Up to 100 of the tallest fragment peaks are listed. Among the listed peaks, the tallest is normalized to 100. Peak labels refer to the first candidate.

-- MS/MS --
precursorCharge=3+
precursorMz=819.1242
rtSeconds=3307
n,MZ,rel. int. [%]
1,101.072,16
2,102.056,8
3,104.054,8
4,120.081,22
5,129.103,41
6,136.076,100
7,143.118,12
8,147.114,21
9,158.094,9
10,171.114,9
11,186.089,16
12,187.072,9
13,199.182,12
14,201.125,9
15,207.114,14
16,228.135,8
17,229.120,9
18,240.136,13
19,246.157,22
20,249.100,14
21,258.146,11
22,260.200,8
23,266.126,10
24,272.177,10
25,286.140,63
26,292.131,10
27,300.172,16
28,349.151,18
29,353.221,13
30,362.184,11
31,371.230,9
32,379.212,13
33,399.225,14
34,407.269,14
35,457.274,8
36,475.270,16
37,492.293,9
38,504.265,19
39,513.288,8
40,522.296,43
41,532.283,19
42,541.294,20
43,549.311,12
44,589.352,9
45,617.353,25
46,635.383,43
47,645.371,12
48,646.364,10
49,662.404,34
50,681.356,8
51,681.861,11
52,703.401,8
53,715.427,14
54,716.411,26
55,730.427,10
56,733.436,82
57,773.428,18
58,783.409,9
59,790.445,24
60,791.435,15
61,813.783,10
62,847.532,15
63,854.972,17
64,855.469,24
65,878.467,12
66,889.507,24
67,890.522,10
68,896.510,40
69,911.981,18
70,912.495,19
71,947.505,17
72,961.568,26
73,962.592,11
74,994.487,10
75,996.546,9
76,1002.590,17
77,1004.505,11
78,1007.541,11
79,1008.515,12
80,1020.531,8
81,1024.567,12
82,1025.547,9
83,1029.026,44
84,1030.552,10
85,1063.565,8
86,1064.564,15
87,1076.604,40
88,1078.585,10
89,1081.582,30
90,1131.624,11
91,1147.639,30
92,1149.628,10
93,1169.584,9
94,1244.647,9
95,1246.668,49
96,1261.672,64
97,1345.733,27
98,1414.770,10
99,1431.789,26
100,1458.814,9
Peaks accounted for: 101.072 is a1; 120.081 is Imm-F; 129.103 is y1-H2O; 136.076 is Imm-Y; 143.118 is LG-CO internal; 147.114 is y1; 158.094 is QG-CO internal; 171.114 is LG internal; 186.089 is QG internal; 187.072 is AD internal; 201.125 is ID-CO internal; 228.135 is LN internal; 229.120 is ID internal; 249.100 is b2-NH3; 260.200 is y2; 266.126 is b2; 292.131 is YQ internal; 349.151 is YQG internal; 362.184 is b3-NH3; 379.212 is b3; 407.269 is y3; 475.270 is b4-NH3; 492.293 is b4; 504.265 is b9-NH3²⁺; 522.296 is y4; 532.283 is b5-NH3; 541.294 is b10²⁺; 549.311 is b5; 635.383 is y5; 645.371 is b6-NH3; 662.404 is b6; 681.861 is b13-NH3²⁺; 715.427 is b7-H2O; 716.411 is b7-NH3; 733.436 is b7; 847.532 is y7; 896.510 is b8; 961.568 is y8; 1007.541 is b9-NH3; 1024.567 is b9; 1030.552 is y19-NH3²⁺; 1063.565 is b10-H2O; 1064.564 is b10-NH3; 1076.604 is y9; 1081.582 is b10; 1147.639 is y10; 1244.647 is y11-NH3; 1261.672 is y11; 1414.770 is y13-NH3; 1431.789 is y13
Top candidate: QHLLGLAYQGLNADNLVIDFIK
Probability correct: 99%
Other contenders: none
Modified residues: none
Chemical formula: C113H179N29O32
Calculated mass: 2454.3271 Da
Precursor mass error: +9.6 ppm
Share of listed intensity explained: 58%
Bond coverage: 19 of 21
Protein's organism: Methanococcus maripaludis
Measured neutral mass: 2454.351 Da
Residues whose order the peaks leave open: Q1-H2, L16-V17
Probable second peptide in the scan: GDLIYANYSLVDEIVSTIKDAR, charge 3, m/z 819.10; its peaks: 246.157 is y2; 286.140 is b3; 399.225 is b4; 790.445 is y7; 1246.668 is y11; 1345.733 is y12; 1458.814 is y13

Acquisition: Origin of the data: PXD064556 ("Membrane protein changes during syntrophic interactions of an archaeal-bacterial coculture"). Species listed for the study: Nitratidesulfovibrio vulgaris str. Hildenborough and Methanococcus maripaludis S2. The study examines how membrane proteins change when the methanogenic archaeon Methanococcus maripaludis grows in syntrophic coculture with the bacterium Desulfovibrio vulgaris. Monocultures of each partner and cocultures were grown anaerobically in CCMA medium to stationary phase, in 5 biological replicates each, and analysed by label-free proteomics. Enzymatic digestion was performed using trypsin. Acquisition details: instrument Orbitrap Exploris 480, fragmentation HCD.